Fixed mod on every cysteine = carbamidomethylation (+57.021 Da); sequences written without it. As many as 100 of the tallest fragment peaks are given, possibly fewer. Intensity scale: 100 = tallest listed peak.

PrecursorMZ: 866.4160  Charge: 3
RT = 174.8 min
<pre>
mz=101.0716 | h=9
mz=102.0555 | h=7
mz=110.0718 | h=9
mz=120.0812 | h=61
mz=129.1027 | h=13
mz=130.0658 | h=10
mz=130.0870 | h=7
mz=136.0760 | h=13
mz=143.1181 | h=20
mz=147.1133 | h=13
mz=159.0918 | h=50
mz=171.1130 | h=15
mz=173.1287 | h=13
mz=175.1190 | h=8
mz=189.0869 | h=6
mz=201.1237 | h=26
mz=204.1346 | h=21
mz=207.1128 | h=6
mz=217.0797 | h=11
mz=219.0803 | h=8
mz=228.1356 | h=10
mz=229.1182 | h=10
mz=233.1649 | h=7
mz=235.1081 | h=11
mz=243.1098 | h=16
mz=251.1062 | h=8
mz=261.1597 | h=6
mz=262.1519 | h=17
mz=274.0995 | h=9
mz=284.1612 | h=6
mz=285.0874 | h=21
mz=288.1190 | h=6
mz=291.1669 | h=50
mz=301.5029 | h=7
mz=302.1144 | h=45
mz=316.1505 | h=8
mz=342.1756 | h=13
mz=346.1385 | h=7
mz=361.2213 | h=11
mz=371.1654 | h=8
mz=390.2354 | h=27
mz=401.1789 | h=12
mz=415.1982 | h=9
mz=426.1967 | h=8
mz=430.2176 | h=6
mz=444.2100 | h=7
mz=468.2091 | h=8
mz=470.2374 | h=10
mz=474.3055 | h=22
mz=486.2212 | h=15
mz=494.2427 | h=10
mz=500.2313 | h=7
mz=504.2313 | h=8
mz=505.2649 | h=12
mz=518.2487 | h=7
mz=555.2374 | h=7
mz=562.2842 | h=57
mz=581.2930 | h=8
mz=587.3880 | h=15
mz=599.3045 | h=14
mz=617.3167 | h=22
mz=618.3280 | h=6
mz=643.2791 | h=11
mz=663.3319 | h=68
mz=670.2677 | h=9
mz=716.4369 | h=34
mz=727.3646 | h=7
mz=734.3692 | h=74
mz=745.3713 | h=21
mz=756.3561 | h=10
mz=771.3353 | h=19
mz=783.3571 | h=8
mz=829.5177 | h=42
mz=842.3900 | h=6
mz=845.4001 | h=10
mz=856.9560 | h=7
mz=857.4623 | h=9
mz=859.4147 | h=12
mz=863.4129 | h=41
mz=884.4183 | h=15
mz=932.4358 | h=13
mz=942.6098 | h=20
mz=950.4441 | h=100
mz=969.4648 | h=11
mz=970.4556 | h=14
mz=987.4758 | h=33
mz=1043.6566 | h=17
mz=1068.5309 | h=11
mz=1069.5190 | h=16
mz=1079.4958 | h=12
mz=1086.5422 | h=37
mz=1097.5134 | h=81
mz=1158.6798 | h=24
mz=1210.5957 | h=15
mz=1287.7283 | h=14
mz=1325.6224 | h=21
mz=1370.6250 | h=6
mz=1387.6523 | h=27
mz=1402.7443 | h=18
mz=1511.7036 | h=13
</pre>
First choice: VTDSTLQNQVWDIFSEATGDVSGK [secure, 99%]
Modified residues: none; Chemical formula: C112H173N29O42; Intensity explained: 70%; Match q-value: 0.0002; Source protein: Cell growth-regulating nucleolar protein (LYAR, A0A8V0Y4W0); Taxon: Gallus gallus; Measured neutral mass: 2596.226 Da
Fragment assignments: 950.4441 y10+; 1097.5134 y11+; 734.3692 y8+; 663.3319 y7+; 120.0812 immonium F; 562.2842 y6+; 159.0918 immonium W; 291.1669 y3+; 302.1144 internal-WD; 863.4129 y9+; 1086.5422 b10+; 987.4758 b9+; 390.2354 y4+; 1387.6523 b12+; 201.1237 b2+; 617.3167 b6+; 1325.6224 y13+; 745.3713 b7+; 204.1346 y2+; 243.1098 internal-QN; 1069.5190 b10-NH3+; 486.2212 b5-H2O+; 1210.5957 y12+; 599.3045 b6-H2O+; 970.4556 b9-NH3+; 147.1133 y1+; 1511.7036 y14+; 173.1287 a2+; 342.1756 internal-NQV; 129.1027 y1-H2O+; 932.4358 y10-H2O+; 859.4147 b8+; 1079.4958 y11-H2O+; 505.2649 y5+; 1068.5309 b10-H2O+; 235.1081 internal-FS; 969.4648 b9-H2O+; 228.1356 internal-QV; 845.4001 y9-H2O+; 229.1182 internal-DI; 756.3561 y14++; 470.2374 internal-QNQV; 415.1982 internal-WDI; 101.0716 immonium Q; 316.1505 b3+; 371.1654 internal-QNQ; 504.2313 b5+; 102.0555 immonium E; 727.3646 b7-H2O+; 233.1649 internal-IF-CO; 130.0870 y1-NH3+; 842.3900 b8-NH3+; 207.1128 internal-FS-CO; 261.1597 internal-IF; 1370.6250 b12-NH3+; 288.1190 internal-SEA; 189.0869 internal-ST

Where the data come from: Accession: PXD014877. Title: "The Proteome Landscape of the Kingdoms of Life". Conditions of this sample: organism: Gallus gallus; fraction: high-pH fraction 7. Enzyme used for proteolysis: trypsin. The spectra come from Q Exactive, and fragmentation was by HCD.